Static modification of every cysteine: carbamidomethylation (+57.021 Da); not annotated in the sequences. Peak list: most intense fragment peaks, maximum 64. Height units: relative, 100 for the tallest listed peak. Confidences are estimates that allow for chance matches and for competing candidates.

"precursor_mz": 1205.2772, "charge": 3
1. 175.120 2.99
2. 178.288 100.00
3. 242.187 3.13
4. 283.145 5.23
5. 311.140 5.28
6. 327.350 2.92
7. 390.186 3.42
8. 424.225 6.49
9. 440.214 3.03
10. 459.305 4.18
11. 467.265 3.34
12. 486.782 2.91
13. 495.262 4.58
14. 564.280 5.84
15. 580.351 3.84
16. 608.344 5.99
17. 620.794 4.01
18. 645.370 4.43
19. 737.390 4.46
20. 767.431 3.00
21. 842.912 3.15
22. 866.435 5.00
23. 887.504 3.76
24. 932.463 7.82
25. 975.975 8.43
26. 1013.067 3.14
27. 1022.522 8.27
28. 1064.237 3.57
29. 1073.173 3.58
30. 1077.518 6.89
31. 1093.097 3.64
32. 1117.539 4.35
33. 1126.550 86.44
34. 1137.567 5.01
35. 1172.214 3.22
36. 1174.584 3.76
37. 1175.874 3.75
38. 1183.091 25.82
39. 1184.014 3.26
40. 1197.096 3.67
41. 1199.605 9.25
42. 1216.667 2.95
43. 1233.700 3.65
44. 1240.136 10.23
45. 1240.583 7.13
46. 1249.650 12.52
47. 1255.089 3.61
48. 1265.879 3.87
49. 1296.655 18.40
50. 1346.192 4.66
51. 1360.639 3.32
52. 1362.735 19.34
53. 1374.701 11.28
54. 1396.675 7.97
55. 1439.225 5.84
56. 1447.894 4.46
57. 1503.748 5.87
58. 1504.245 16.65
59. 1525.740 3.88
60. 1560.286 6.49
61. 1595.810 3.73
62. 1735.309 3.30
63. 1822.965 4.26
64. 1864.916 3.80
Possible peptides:
#1 YFLALEEGVNLLPGFSPELQGVYSETDADGVKR (0.99)
Modified residues: none
Elemental formula: C164H249N39O53
Precursor mass error: +3.0 ppm
Explained intensity: 62%
Taxon: Escherichia coli
Precursor neutral mass: 3612.810 Da
Peak assignments: 1126.550 is y21^2, 1183.091 is y22^2, 1362.735 is b12, 1296.655 is y24^2, 1504.245 is y28^2 iso1, 1249.650 is b11, 1374.701 is y26^2, 1199.605 is parent-NH3^3, 975.975 is y18^2, 1022.522 is b9, 1396.675 is y13, 932.463 is y17^2, 1240.583 is y11, 1077.518 is y10, 424.225 is b3, 1560.286 is y29^2, 608.344 is b5, 1503.748 is y28^2, 1439.225 is y27^2, 311.140 is b2, 283.145 is a2, 866.435 is b7, 1346.192 is y25^2, 495.262 is b4, 737.390 is b6, 645.370 is y6, 1117.539 is y21-H2O^2, 459.305 is y4, 620.794 is y11^2, 580.351 is a5, 1174.584 is y22-NH3^2, 1595.810 is y30^2, 467.265 is a4, 175.120 is y1

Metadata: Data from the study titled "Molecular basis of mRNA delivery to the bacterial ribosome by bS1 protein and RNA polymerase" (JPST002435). The sample was prepared from Escherichia coli. Recorded for this sample: fraction: peptide SEC fraction 5. Cleaved with trypsin. Instrument: Orbitrap Fusion Lumos, HCD.